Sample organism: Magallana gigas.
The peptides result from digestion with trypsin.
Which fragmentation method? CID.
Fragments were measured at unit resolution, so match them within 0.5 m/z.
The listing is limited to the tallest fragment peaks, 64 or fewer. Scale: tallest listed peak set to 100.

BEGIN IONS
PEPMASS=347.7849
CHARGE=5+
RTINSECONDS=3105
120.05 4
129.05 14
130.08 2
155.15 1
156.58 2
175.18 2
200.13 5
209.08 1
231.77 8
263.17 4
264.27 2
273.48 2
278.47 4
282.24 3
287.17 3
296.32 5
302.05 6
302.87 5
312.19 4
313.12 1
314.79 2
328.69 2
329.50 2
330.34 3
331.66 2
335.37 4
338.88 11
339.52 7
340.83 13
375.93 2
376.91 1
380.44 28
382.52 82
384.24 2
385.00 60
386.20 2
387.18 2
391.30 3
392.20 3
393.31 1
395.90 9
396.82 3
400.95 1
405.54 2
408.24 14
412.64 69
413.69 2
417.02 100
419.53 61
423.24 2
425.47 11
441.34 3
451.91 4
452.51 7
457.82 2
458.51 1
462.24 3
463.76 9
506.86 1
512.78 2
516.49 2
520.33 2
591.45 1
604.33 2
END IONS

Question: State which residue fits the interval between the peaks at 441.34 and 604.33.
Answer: The observed gap, 162.99, agrees with the residue mass of tyrosine (Y), 163.06.

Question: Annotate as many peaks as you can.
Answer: {"b7^2": 417.02, "y8^3": 382.52, "y9^3": 425.47, "y10^3": 463.76, "y5^2": 395.90, "b4^2": 231.77, "b2": 200.13, "F immonium": 120.05, "y2": 312.19, "y3": 441.34, "b4": 462.24, "y4": 604.33}

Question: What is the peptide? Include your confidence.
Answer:
* AKFDELKIWYEHR | secure